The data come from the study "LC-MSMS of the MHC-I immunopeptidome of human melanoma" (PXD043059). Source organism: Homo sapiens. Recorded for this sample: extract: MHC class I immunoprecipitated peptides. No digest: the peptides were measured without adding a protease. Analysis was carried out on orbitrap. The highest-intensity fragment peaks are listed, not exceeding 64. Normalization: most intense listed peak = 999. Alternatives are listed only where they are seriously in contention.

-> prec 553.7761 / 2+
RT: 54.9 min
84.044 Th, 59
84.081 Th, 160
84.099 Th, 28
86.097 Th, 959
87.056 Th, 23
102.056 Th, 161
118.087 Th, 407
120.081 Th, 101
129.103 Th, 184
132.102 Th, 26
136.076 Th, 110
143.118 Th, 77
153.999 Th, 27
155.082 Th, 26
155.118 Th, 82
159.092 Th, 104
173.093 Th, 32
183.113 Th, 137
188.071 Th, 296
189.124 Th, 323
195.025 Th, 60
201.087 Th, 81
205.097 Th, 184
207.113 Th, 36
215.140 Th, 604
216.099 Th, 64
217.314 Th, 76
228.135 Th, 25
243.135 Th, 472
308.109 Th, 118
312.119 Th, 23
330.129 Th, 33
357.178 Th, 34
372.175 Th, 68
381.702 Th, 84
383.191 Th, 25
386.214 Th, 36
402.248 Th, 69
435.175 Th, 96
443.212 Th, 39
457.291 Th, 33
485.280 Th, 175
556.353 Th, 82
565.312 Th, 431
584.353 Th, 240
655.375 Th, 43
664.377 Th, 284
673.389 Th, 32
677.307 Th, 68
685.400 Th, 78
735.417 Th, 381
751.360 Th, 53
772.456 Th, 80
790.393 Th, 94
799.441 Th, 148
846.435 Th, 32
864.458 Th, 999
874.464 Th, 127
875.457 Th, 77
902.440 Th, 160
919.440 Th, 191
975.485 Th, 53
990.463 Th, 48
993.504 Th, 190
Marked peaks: 205.10: y1, 308.11: y2, 386.21: b3, 485.28: b4, 584.35: b5, 685.40: b6, 799.44: b7, 443.21: b8-17^2+, 457.29: a4, 556.35: a5, 84.04: imm. Q-17, 87.06: imm. N, 159.09: imm. W
Rank 1: RTQVVTNCW - strong
Modifications: none | Calculated mass: 1105.5339 Da | Precursor error: +3.4 ppm | Share of listed intensity explained: 14% | Species: Homo sapiens | Neutral mass: 1105.538 Da